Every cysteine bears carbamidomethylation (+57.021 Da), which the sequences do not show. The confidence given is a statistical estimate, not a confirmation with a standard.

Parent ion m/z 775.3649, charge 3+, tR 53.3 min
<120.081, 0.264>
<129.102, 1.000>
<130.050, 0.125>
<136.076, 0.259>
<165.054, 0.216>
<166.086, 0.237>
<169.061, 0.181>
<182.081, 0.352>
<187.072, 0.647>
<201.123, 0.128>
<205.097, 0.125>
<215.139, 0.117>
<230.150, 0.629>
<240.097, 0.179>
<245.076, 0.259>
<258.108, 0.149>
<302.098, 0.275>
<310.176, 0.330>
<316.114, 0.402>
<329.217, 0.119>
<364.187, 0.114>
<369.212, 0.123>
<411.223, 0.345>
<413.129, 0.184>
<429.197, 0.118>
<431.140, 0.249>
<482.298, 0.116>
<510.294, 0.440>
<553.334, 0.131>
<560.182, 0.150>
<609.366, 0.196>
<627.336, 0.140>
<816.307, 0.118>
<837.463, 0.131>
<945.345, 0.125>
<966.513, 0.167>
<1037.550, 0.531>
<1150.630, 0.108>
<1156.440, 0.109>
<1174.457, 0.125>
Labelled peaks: y1+ = 182.081, y2+ = 310.176, y3+ = 411.223, y4+ = 510.294, y5+ = 609.366, y7+ = 837.463, y8+ = 966.513, y9+ = 1037.550, y10+ = 1150.630, b1+ = 130.050, b2+ = 187.072, b3+ = 316.114, b4+ = 431.140, b5+ = 560.182, b7+ = 816.307, b8+ = 945.345, b10+ = 1174.457, b2-H2O+ = 169.061, b4-H2O+ = 413.129, b10-H2O+ = 1156.440, int. VT = 201.123, int. TI = 215.139, int. TK = 230.150, int. EQ-H2O = 240.097, int. ED = 245.076, int. EQ = 258.108, int. GED = 302.098, int. VTK = 329.217, int. IAED = 429.197, Y immonium = 136.076
Best candidate: [+42.0106]-SGEDEQQEQTIAEDLVVTKY, very high
Mods: acetylation on the N-terminus
Elemental formula: C98H154N24O41
Precursor error: +1.1 ppm
Explained intensity: 75%
Bonds covered: 16 of 19
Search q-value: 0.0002

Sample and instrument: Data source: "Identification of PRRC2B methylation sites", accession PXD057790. Sample species: Homo sapiens. Peptides were generated by digestion with chymotrypsin. Acquired on Q Exactive with HCD.